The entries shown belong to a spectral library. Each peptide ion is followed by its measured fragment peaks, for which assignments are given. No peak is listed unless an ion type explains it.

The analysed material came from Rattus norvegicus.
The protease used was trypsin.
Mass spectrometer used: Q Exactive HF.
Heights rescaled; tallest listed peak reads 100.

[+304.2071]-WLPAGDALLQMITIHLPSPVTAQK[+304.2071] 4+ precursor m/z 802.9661
110.07 12 "immonium H"
145.10 4 "internal-TA-CO"
169.10 3 "internal-PA"
169.13 7 "internal-PV-CO"
173.09 3 "internal-TA"
197.13 4 "internal-PV"
223.16 4 "internal-IH-CO"
226.12 3 "internal-PAG"
242.15 6 "internal-LQ"
244.09 3 "internal-AGD"
251.15 9 "internal-IH"
280.17 4 "internal-LPS-H2O"
298.18 3 "internal-LPS"
305.21 7 "intact tag"
341.15 38 "internal-PAGD"
352.20 8 "internal-TIH"
364.23 4 "internal-IHL"
373.19 3 "internal-LQM"
412.18 10 "internal-PAGDA"
451.32 48 "y1"
463.30 2 "a1"
491.29 21 "b1"
497.27 3 "internal-PVTAQ"
525.27 2 "internal-PAGDAL"
561.37 8 "y2-H2O"
562.35 19 "y2-NH3"
576.38 4 "a2"
579.38 36 "y2"
604.38 100 "b2"
650.42 23 "y3"
701.43 7 "b3"
734.44 3 "y4-NH3"
751.47 29 "y4"
772.47 20 "b4"
829.49 6 "b5"
850.53 3 "y5"
944.52 52 "b6"
947.59 18 "y6"
987.56 4 "a7"
1015.55 98 "b7"
1034.62 4 "y7"
1100.65 3 "a8"
1113.65 8 "y8-H2O"
1128.64 50 "b8"
1131.67 58 "y8"
1241.72 20 "b9"
1244.76 10 "y9"
1369.78 5 "b10"
1381.81 11 "y10"
1500.82 10 "b11"
1595.95 4 "y12"
1613.91 3 "b12"
1696.94 3 "b13-H2O"
1709.03 5 "y13"
1714.95 2 "b13"
1810.03 5 "b14-H2O"
1840.07 8 "y14"
1937.10 3 "a15"
1951.10 8 "y15-NH3"
1965.10 13 "b15"
1968.13 5 "y15"
2078.18 12 "b16"
2081.21 6 "y16"
2244.26 6 "b18-H2O"
Conf.: confident, 99%

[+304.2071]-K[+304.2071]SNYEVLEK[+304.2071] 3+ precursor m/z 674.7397
136.08 16 "immonium Y"
305.21 30 "intact tag"
451.32 56 "y1"
469.80 8 "b3^2+"
562.35 8 "y2-H2O"
580.36 24 "y2"
693.45 34 "y3"
737.52 9 "b1"
792.52 16 "y4"
921.56 10 "y5"
1202.70 14 "a5"
1230.70 76 "b5"
1285.71 14 "y8"
1329.77 54 "b6"
1442.85 23 "b7"
1571.89 18 "b8"
2022.21 100 "precursor"
Conf.: confident, 99%